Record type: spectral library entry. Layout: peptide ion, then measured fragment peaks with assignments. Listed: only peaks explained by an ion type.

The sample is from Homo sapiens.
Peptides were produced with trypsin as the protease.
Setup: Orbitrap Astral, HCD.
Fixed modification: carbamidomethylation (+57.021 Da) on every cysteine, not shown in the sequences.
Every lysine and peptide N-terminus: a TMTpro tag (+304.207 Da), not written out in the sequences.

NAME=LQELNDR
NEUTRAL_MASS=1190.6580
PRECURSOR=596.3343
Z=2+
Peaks
- 112.087: 15% <immonium R-NH3>
- 158.092: 11% <y1-NH3>
- 175.118: 100% <y1>
- 273.119: 6% <y2-NH3>
- 290.145: 13% <y2>
- 305.214: 17% <intact tag>
- 371.191: 7% <int QEL>
- 387.161: 11% <y3-NH3>
- 390.301: 6% <a1>
- 404.187: 8% <y3>
- 418.302: 32% <b1>
- 500.248: 8% <y4-NH3>
- 517.270: 44% <y4>
- 546.359: 21% <b2>
- 628.302: 4% <y5-H2O>
- 675.400: 36% <b3>
- 757.344: 5% <y6-NH3>
- 760.484: 4% <a4>
- 774.376: 11% <y6>
- 788.485: 7% <b4>
- 1017.548: 22% <b6>
Estimated probability: 0.99

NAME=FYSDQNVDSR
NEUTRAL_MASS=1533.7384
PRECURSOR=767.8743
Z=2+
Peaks
- 112.087: 4% <immonium R-NH3>
- 136.075: 6% <immonium Y>
- 158.093: 6% <y1-NH3>
- 175.118: 12% <y1>
- 214.117: 5% <int NV>
- 245.124: 4% <y2-NH3>
- 262.151: 100% <y2>
- 424.290: 11% <a1>
- 445.167: 3% <int SDQN>
- 452.281: 19% <b1>
- 476.247: 3% <y4>
- 590.286: 3% <y5>
- 615.344: 3% <b2>
- 700.338: 6% <y6-H2O>
- 718.343: 27% <y6>
- 817.409: 9% <b4>
- 833.370: 5% <y7>
- 945.454: 3% <b5>
- 1066.447: 3% <y9-NH3>
- 1083.465: 11% <y9>
Estimated probability: 0.99